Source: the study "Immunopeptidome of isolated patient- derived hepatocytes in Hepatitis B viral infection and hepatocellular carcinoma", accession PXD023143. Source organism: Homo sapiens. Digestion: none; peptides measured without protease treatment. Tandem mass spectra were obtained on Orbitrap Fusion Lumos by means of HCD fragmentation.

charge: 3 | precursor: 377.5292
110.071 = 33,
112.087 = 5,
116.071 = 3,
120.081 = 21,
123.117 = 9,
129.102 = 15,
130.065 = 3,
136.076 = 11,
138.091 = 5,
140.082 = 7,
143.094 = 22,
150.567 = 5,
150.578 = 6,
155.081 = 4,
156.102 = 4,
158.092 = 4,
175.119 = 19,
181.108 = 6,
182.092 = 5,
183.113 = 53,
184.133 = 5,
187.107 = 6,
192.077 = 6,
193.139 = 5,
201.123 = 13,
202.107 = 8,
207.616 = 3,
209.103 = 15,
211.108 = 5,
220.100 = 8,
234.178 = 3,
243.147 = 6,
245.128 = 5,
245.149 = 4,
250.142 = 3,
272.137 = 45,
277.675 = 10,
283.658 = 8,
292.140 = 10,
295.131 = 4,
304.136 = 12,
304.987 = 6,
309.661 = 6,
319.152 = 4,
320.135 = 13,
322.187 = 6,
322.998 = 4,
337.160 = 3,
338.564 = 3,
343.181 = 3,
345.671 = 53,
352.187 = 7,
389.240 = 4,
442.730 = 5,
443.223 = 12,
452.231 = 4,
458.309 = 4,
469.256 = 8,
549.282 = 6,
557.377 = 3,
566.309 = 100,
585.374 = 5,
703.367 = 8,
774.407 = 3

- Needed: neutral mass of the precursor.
  1129.566 Da, found by subtracting 1.00728 from the m/z and multiplying the difference by 3.

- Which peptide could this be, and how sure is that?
  EVQAHPFFR, probability 0.99

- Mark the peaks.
  110.071 -> imm. H, 112.087 -> imm. R-NH3, 120.081 -> imm. F, 158.092 -> y1-NH3+, 175.119 -> y1+, 201.123 -> a2+, 211.108 -> b2-H2O+, 283.658 -> y4++, 322.187 -> y2+, 337.160 -> QAH internal, 352.187 -> y5++, 443.223 -> y7-NH3++, 452.231 -> y3-NH3+, 469.256 -> y3+, 549.282 -> y4-NH3+, 566.309 -> y4+, 703.367 -> y5+, 774.407 -> y6+

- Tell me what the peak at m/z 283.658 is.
  For m/z 283.658, the assignment is y4++: the last 4 residues (PFFR), charge 2+.

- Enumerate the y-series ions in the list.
  y1, y2, y3, y4, y5 and y6.

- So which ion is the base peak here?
  The ion at m/z 566.309 is y4+, corresponding to the last 4 residues (PFFR), charge 1+.

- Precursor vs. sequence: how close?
  By calculation the m/z is 377.5296, which means an error of -1.0 ppm.